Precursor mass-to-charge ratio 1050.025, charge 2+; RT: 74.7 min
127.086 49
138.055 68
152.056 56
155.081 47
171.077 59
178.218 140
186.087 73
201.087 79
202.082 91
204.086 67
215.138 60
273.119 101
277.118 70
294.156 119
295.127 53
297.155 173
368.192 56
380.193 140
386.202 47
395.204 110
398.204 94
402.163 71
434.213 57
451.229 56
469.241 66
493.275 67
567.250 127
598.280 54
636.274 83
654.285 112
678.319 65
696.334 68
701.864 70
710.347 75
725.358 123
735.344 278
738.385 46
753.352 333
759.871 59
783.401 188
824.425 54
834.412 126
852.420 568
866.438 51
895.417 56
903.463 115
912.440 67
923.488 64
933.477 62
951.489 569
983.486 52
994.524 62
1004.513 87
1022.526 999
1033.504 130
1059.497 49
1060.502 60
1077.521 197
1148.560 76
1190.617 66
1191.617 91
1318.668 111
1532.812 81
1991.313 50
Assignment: GVHTGDSVVVAPAQTLSNAEF - high
Mods: none
Calculated monoisotopic mass: 2098.0331 Da
Matched intensity: 73%
Bonds covered: 12 of 20
From protein: Carbamoyl-phosphate synthase [ammonia], mitochondrial (CPS1, P31327)
Location: 657-677
Annotated peaks:
- y2, 295.127
- y10, 1077.521
- y11, 1148.560
- b3, 294.156
- b4, 395.204
- b6, 567.250
- b7, 654.285
- b8, 753.352
- b9, 852.420
- b10, 951.489
- b11, 1022.526
- b13, 1190.617
- b14, 1318.668
- b16, 1532.812
- y2-H2O, 277.118
- y10-NH3, 1060.502
- b5-H2O, 434.213
- b7-H2O, 636.274
- b8-H2O, 735.344
- b9-H2O, 834.412
- b10-H2O, 933.477
- b11-H2O, 1004.513
- a8, 725.358
- a9, 824.425
- a10, 923.488
- internal NA, 186.087
- internal AE, 201.087
- internal SN, 202.082
- internal TL, 215.138
- internal SNA, 273.119
- internal PAQ, 297.155
- internal APAQ, 368.192
- internal LSNA, 386.202
- internal PAQT, 398.204
- internal SNAE, 402.163
- b13 M+1, 1191.617

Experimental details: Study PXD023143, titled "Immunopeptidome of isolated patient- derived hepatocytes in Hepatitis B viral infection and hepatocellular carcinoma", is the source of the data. The sample material stems from Homo sapiens. Conditions of this sample: extract: HLA-I bound peptides (immunoprecipitation). No protease digestion was performed before the peptides were measured. Instrument: Orbitrap Fusion Lumos (fragmentation by HCD).